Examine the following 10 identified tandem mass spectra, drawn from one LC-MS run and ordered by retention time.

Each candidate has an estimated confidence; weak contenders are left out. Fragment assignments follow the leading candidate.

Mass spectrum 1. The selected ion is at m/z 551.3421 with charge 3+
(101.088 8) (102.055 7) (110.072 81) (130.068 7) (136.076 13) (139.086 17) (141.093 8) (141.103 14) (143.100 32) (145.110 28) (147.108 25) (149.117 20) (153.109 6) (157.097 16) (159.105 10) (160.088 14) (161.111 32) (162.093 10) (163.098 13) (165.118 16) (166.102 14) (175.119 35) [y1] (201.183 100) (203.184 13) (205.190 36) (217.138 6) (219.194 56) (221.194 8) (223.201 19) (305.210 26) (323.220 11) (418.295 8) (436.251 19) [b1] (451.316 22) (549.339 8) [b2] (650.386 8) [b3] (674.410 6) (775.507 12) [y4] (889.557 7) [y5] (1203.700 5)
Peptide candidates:
1) (itraq8)-MLTINPAK(itraq8)R	very likely, 90%
Modified residues: an iTRAQ 8-plex tag on the N-terminus and an iTRAQ 8-plex tag on K8
Explained intensity: 11%
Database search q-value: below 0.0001
Observed mass: 1651.004 Da

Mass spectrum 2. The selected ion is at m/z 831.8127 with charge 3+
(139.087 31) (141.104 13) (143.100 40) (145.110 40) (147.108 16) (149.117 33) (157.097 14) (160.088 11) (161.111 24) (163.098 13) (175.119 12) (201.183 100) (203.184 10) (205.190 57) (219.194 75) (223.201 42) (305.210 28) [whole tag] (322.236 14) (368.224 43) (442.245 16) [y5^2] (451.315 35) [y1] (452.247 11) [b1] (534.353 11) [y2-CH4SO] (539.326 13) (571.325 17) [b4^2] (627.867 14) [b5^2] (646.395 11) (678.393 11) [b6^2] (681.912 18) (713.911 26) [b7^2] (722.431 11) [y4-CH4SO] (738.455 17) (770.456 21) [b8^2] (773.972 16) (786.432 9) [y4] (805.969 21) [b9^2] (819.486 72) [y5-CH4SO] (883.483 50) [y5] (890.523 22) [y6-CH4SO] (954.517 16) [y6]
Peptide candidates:
1) (itraq8)-M(ox)QK(itraq8)EITALAPSTM(ox)K(itraq8)	near certain, 99%
Modified residues: an iTRAQ 8-plex tag on the N-terminus, oxidation on M1, an iTRAQ 8-plex tag on K3, oxidation on M13 and an iTRAQ 8-plex tag on K14
Explained intensity: 37%
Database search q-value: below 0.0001
Observed mass: 2492.416 Da

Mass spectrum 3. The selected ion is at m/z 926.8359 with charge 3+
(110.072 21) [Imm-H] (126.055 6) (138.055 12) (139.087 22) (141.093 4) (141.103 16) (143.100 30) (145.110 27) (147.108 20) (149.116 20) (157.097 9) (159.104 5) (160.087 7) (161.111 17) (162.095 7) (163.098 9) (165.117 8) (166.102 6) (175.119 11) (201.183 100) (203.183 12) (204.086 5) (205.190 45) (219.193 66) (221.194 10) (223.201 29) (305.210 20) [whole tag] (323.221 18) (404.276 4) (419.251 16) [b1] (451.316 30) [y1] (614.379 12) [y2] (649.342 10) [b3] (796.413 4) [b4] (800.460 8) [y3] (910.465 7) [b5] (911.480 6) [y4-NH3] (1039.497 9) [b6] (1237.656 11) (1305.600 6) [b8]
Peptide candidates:
1) (itraq8)-NTEFNEHELK(itraq8)QWYK(itraq8)	near certain, 99%
Modified residues: an iTRAQ 8-plex tag on the N-terminus, an iTRAQ 8-plex tag on K10 and an iTRAQ 8-plex tag on K14
Explained intensity: 22%
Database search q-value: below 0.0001
Observed mass: 2777.486 Da

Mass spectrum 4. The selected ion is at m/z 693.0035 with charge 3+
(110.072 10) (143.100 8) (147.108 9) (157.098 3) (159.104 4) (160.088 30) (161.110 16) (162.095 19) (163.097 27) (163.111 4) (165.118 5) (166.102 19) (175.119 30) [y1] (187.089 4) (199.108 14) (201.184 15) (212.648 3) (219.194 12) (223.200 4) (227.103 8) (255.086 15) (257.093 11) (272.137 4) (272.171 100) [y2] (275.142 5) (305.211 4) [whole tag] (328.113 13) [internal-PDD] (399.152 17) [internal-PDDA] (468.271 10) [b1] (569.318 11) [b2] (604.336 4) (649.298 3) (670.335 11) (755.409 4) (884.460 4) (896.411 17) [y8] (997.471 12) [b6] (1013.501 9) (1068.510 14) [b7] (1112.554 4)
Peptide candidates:
1) (itraq8)-YTTPDDAIPEPGEDPR	very likely, 90%
Modified residues: an iTRAQ 8-plex tag on the N-terminus
Explained intensity: 44%
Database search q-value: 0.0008
Species: Acanthochromis polyacanthus
Observed mass: 2075.989 Da

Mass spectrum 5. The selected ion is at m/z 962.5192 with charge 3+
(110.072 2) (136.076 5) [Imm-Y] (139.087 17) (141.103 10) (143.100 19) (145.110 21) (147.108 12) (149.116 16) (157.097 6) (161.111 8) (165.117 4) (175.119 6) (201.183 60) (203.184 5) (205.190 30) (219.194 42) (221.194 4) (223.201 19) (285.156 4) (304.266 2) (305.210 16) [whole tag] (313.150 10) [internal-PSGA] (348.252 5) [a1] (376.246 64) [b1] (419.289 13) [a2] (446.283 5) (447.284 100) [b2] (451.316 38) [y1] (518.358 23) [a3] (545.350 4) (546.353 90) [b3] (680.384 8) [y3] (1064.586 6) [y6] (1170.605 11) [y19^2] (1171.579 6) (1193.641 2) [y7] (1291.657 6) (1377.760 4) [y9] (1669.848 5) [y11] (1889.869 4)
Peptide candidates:
1) (itraq8)-AAVPSGASTGIYEALELRDNDK(itraq8)	very likely, 90%
Modified residues: an iTRAQ 8-plex tag on the N-terminus and an iTRAQ 8-plex tag on K22
Explained intensity: 56%
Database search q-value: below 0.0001
Observed mass: 2884.536 Da

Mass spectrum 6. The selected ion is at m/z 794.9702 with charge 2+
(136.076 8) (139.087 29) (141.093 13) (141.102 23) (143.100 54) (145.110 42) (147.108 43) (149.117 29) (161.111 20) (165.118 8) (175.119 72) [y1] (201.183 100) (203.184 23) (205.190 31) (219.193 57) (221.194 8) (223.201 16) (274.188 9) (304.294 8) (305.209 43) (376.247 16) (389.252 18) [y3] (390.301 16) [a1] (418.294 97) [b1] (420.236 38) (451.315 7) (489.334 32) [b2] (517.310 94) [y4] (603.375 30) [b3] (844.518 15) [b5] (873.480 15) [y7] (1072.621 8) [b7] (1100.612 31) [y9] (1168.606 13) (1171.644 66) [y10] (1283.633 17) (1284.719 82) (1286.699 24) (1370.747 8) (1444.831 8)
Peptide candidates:
1) (itraq8)-LANLQIDQLTR	near certain, 99%
Modified residues: an iTRAQ 8-plex tag on the N-terminus
Explained intensity: 39%
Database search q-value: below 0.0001
Observed mass: 1587.926 Da

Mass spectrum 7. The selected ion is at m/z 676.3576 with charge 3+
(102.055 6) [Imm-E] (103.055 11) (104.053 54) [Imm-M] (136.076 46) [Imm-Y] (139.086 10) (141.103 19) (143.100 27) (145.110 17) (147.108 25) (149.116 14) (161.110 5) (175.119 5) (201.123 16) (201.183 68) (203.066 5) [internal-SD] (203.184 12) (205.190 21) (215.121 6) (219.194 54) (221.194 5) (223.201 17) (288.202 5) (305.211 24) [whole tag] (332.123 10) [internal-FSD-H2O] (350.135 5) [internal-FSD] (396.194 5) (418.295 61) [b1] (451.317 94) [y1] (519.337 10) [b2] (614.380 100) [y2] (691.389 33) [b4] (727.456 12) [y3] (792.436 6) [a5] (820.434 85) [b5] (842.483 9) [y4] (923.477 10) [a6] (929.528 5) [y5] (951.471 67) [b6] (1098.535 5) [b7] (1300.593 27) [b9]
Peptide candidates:
1) (itraq8)-ITGDEMFSDIYK(itraq8)	near certain, 99%
Modified residues: an iTRAQ 8-plex tag on the N-terminus and an iTRAQ 8-plex tag on K12
Explained intensity: 66%
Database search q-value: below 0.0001
Species: Acanthochromis polyacanthus
Observed mass: 2026.051 Da

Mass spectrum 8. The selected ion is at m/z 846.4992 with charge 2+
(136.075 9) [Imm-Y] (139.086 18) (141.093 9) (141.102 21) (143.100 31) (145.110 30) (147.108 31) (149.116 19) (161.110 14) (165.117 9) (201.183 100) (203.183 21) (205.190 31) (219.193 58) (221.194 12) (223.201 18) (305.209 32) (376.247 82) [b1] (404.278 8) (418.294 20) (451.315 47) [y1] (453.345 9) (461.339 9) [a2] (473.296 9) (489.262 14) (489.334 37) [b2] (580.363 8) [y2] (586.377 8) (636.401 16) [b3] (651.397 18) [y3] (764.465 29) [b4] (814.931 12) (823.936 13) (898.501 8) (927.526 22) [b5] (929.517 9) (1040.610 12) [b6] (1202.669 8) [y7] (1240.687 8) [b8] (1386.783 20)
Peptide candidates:
1) (itraq8)-AIFQYIAEK(itraq8) at M+1	very likely, 90%
Modified residues: an iTRAQ 8-plex tag on the N-terminus and an iTRAQ 8-plex tag on K9
Explained intensity: 34%
Observed mass: 1690.984 Da (M+1 peak)

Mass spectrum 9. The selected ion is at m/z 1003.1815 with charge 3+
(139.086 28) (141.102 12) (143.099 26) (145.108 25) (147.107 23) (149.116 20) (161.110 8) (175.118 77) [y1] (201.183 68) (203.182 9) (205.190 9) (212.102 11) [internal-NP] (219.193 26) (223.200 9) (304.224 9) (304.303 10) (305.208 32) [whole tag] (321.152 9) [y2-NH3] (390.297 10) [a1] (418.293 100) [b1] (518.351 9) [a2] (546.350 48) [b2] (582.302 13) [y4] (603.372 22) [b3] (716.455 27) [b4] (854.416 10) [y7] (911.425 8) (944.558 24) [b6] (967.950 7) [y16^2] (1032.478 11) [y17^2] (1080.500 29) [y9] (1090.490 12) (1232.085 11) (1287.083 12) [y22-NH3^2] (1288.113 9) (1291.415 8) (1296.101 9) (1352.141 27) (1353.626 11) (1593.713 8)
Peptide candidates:
1) (itraq8)-LQGILDENPNPEFRPESANPFYR	very likely, 90%
Modified residues: an iTRAQ 8-plex tag on the N-terminus
Explained intensity: 54%
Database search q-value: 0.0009
Observed mass: 3006.523 Da

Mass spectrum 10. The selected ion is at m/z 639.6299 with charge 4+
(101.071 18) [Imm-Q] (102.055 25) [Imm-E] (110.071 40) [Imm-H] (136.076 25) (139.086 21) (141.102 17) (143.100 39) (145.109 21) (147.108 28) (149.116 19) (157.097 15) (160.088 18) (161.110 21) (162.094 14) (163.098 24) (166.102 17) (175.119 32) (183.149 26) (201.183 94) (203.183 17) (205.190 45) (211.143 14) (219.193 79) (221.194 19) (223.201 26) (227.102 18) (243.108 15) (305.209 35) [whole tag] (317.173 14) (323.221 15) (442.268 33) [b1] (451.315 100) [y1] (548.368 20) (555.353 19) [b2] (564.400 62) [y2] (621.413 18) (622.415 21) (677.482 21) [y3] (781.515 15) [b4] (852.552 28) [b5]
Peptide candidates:
1) (itraq8)-HILLAIANDEELNQLLK(itraq8)	very likely, 90%
Modified residues: an iTRAQ 8-plex tag on the N-terminus and an iTRAQ 8-plex tag on K17
Explained intensity: 34%
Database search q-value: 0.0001
Observed mass: 2554.490 Da

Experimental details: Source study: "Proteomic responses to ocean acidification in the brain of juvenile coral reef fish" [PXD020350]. This sample is of Acanthochromis polyacanthus origin. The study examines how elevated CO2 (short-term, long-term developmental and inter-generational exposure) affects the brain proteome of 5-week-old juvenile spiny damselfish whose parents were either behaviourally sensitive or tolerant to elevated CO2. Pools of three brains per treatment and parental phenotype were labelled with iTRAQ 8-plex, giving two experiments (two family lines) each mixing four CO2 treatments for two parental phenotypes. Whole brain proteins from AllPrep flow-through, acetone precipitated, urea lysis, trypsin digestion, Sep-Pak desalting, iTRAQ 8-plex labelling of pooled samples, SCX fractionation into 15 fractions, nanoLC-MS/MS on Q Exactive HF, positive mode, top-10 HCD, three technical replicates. The sample: material: whole brain; time: juvenile, 5 weeks old; extract: protein, tryptic peptides, SCX fractionated; mixed channels: control and elevated CO2 (short-term, long-term, inter-generational) for sensitive and tolerant parental phenotypes. The proteins underwent trypsin digestion. Spectra from Q Exactive HF.